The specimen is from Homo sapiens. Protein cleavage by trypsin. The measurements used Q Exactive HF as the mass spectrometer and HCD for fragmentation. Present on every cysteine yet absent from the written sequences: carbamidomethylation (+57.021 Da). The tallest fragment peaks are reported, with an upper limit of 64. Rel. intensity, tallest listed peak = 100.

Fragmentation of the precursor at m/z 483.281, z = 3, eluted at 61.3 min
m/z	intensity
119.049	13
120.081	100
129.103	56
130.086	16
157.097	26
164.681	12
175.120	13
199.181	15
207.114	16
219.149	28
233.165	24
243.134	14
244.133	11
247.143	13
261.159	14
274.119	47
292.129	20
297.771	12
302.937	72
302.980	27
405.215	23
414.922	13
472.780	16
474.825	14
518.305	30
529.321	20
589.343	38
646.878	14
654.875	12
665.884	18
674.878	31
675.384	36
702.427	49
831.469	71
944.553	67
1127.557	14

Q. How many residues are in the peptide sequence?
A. 13 amino acid residues.

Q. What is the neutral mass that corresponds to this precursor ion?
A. 1446.821 Da, obtained as 3 × (m/z − 1.00728).

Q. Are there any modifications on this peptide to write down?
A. No.

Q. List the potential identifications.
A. VGSFIIELASQRK [99%]

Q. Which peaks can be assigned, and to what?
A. 120.081 = immonium F | 129.103 = a2 | 130.086 = y1-NH3 | 157.097 = b2 | 233.165 = int. FI-CO | 243.134 = int. IE | 244.133 = b3 | 261.159 = int. FI | 274.119 = int. GSF-H2O | 292.129 = int. GSF | 405.215 = int. GSFI | 472.780 = y8++ | 518.305 = y4 | 529.321 = y9++ | 589.343 = y5 | 665.884 = y12-H2O++ | 674.878 = y12++ | 675.384 = y12++ M+1 | 702.427 = y6 | 831.469 = y7 | 944.553 = y8

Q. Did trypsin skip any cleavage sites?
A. 1 missed: after R12.

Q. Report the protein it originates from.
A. MAX gene-associated protein (MGA, Q8IWI9), residues 1369 to 1381.